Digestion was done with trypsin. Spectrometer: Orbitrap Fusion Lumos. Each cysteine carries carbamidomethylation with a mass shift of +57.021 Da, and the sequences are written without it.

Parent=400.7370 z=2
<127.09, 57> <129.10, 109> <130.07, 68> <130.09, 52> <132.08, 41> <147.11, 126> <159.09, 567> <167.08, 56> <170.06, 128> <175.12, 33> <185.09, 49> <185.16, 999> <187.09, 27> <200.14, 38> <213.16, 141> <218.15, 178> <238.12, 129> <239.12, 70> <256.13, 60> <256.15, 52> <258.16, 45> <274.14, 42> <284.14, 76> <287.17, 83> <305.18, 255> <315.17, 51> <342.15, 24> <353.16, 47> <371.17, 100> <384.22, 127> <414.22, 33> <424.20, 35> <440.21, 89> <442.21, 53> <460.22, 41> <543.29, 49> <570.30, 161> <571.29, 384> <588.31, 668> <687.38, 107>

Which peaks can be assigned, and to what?
185.16 [a2] | 588.31 [y5] | 159.09 [imm(W)] | 571.29 [y5-NH3] | 305.18 [y3] | 218.15 [y2] | 570.30 [y5-H2O] | 213.16 [b2] | 238.12 [internal-PSA-H2O] | 384.22 [y4-H2O] | 147.11 [y1] | 129.10 [y1-H2O] | 687.38 [y6] | 371.17 [internal-WPS] | 287.17 [y3-H2O] | 284.14 [internal-WP] | 256.13 [internal-PSA] | 167.08 [internal-PS-H2O] | 442.21 [internal-WPSA] | 130.09 [y1-NH3] | 256.15 [internal-WP-CO] | 185.09 [internal-PS] | 353.16 [internal-WPS-H2O] | 200.14 [y2-H2O]

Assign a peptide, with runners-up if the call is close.
LVWPSAK
Probability: 95%
Close rivals: nothing close

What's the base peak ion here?
At m/z 185.16 the ion is a2, which denotes the first 2 residues (LV), charge 1+, minus CO.

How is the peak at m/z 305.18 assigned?
That peak, m/z 305.18, is y3: the last 3 residues (SAK), charge 1+.